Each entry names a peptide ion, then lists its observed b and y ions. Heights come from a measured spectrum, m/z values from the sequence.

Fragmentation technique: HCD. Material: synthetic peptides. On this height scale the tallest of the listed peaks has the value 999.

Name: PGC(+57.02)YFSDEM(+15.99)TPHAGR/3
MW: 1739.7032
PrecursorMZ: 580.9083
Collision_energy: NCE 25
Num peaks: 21
155.081 270 b2
175.119 75 y1
232.140 131 y2
269.148 360 y5++
303.178 156 y3
315.112 550 b3
319.672 85 y6++
393.190 171 y7++
440.236 67 y4
457.711 270 y8++
478.175 244 b4
515.225 187 y9++
537.289 999 y5
558.741 737 y10++
625.244 350 b5
632.275 760 y11++
638.337 187 y6
713.806 459 y12++
793.822 353 y13++
822.333 511 y14++
827.303 278 b7

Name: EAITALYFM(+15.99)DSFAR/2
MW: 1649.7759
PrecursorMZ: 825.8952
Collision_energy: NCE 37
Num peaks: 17
175.119 282 y1
201.087 861 b2
246.156 103 y2
314.171 242 b3
393.224 115 y3
415.219 131 b4
445.197 18 y7++
480.257 999 y4
486.256 186 b5
595.283 258 y5
599.340 36 b6
742.319 177 y6
889.387 393 y7
1052.451 454 y8
1165.535 232 y9
1236.572 108 y10
1337.620 95 y11

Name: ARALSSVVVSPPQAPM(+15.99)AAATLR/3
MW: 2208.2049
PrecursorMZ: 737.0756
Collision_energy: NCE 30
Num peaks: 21
175.119 59 y1
343.203 52 b7++
389.251 26 y3
392.737 57 b8++
423.729 185 y8++
459.247 27 y9++
534.314 42 b11++
571.803 114 y11++
586.331 34 b6
620.329 999 y12++
663.845 55 y13++
685.399 196 b7
784.468 266 b8
846.450 276 y8
883.536 176 b9
917.487 86 y9
970.568 482 b10
1142.599 180 y11
1239.651 106 y12
1326.683 43 y13
1363.769 53 b14

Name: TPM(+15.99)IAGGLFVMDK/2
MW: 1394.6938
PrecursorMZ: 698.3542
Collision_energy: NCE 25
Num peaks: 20
147.113 142 y1
199.108 110 b2
262.140 148 y2
346.143 132 b3
393.180 197 y3
459.227 392 b4
492.249 50 y4
530.264 252 b5
599.304 458 y11++
639.317 46 y5
647.830 951 y12++
757.391 51 b8
809.423 59 y7
866.444 694 y8
904.460 54 b9
937.481 999 y9
1003.528 136 b10
1050.565 401 y10
1197.601 234 y11
1249.596 48 b12

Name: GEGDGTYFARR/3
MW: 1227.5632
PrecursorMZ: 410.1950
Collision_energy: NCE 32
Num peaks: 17
175.119 243 y1
187.071 205 b2
201.632 7 y3++
244.093 12 b3
275.166 44 y4++
331.220 9 y2
356.698 119 y5++
402.257 26 y3
407.222 82 y6++
435.733 999 y7++
493.246 114 y8++
521.757 724 y9++
549.326 35 y4
586.278 6 y10++
712.389 29 y5
813.437 5 y6
870.458 5 y7

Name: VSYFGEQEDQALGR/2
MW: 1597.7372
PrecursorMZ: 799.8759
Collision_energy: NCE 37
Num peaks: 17
175.119 170 y1
187.108 135 b2
232.140 337 y2
345.224 177 y3
350.171 37 b3
416.262 228 y4
544.320 661 y5
625.294 10 y11++
659.347 316 y6
788.390 335 y7
811.362 12 b7
916.448 365 y8
1045.491 173 y9
1102.512 999 y10
1249.581 413 y11
1412.644 61 y12
1499.676 35 y13

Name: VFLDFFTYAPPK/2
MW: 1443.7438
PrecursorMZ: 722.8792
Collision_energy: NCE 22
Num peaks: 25
147.113 14 y1
244.166 49 y2
247.144 790 b2
341.218 999 y3
360.228 152 b3
412.255 133 y4
475.255 154 b4
485.755 9 y8++
543.269 3 y9++
575.319 77 y5
599.811 88 y10++
622.324 92 b5
673.345 84 y11++
676.366 173 y6
769.392 42 b6
823.435 287 y7
870.440 18 b7
970.503 217 y8
1033.503 32 b8
1085.530 463 y9
1104.540 201 b9
1198.614 676 y10
1201.593 10 b10
1298.646 3 b11
1345.683 50 y11

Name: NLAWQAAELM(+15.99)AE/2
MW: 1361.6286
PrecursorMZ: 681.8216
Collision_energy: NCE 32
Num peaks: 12
148.060 814 y1
219.098 718 y2
228.134 999 b2
299.171 750 b3
366.133 463 y3
479.217 163 y4
485.251 156 b4
613.309 126 b5
684.346 181 b6
755.383 102 b7
884.426 334 b8
997.510 105 b9

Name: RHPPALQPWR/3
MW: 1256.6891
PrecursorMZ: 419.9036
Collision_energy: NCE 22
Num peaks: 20
147.587 8 b2++
175.119 103 y1
196.114 19 b3++
229.629 144 y3++
244.640 22 b4++
280.159 348 b5++
294.167 369 b2
336.701 227 b6++
361.198 29 y2
400.730 567 b7++
434.245 60 y7++
458.251 999 y3
482.772 576 y8++
559.310 173 b5
586.310 193 y4
672.394 279 b6
699.394 97 y5
770.431 44 y6
800.453 42 b7
867.484 48 y7

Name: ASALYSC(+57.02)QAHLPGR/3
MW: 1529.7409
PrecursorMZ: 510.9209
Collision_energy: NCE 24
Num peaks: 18
159.076 143 b2
165.100 18 y3++
175.119 6 y1
230.114 89 b3
329.193 134 y3
343.198 58 b4
442.277 41 y4
469.735 71 y8++
506.261 23 b5
513.251 360 y9++
579.336 39 y5
594.783 999 y10++
650.373 29 y6
651.325 398 y11++
686.843 413 y12++
730.359 75 y13++
778.432 8 y7
1025.495 6 y9

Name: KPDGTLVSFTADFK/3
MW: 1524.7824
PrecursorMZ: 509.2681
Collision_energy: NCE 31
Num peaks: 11
147.113 237 y1
294.181 360 y2
409.208 130 y3
480.245 198 y4
499.251 192 b5
581.293 393 y5
612.335 999 b6
711.404 252 b7
728.361 179 y6
815.393 531 y7
914.462 81 y8

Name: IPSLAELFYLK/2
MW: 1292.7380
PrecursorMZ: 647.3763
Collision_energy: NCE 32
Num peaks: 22
147.113 146 y1
211.144 147 b2
260.197 115 y2
298.176 210 b3
411.260 21 b4
423.260 150 y3
442.250 4 y7++
482.297 14 b5
498.792 8 y8++
542.308 2 y9++
570.329 150 y4
590.834 999 y10++
611.340 85 b6
683.413 137 y5
724.424 26 b7
812.455 196 y6
871.492 31 b8
883.492 422 y7
996.576 270 y8
1034.556 26 b9
1083.609 563 y9
1180.661 177 y10

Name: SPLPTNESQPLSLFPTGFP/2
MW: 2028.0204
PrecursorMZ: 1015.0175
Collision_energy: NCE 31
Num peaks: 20
116.071 395 y1
185.092 63 b2
263.139 218 y2
298.176 253 b3
320.160 41 y3
395.229 33 b4
421.208 70 y4
496.277 32 b5
518.261 634 y5
610.320 92 b6
665.329 201 y6
739.362 190 b7
778.413 30 y7
826.394 73 b8
954.453 999 b9
1075.582 462 y10
1164.589 130 b11
1251.622 154 b12
1364.706 226 b13
1511.774 301 b14

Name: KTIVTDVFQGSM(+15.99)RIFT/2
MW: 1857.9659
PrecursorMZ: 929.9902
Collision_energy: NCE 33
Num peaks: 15
120.066 359 y1
230.150 744 b2
343.234 815 b3
442.302 535 b4
543.350 252 b5
658.377 909 b6
757.445 547 b7
796.927 290 b14++
827.408 877 y7
904.514 289 b8
955.467 435 y8
1102.535 999 y9
1201.603 666 y10
1316.630 504 y11
1417.678 871 y12